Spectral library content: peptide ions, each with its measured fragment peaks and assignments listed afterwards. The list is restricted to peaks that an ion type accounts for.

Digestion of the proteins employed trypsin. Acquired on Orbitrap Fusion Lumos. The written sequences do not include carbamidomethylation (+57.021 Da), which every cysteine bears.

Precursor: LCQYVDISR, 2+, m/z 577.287
175.119, 15% (y(1))
274.121, 33% (b(2))
375.233, 41% (y(3))
431.725, 14% (y(7)-H2O 2+)
490.259, 35% (y(4))
589.327, 47% (y(5))
752.392, 81% (y(6))
863.420, 46% (y(7)-NH3)
880.449, 100% (y(7))
1022.471, 18% (y(8)-H2O)
1040.483, 19% (y(8))
Est. probability: 0.99

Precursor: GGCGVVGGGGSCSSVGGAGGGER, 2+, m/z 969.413
175.118, 39% (y(1))
275.080, 13% (b(3))
332.097, 14% (b(4))
403.175, 28% (a(5))
431.168, 25% (b(5))
475.226, 10% (y(5))
603.285, 10% (y(7))
660.304, 29% (y(8))
759.375, 15% (y(9))
846.403, 11% (y(10))
1351.559, 24% (y(16))
1408.585, 100% (y(17))
1507.645, 35% (y(18))
Est. probability: 0.99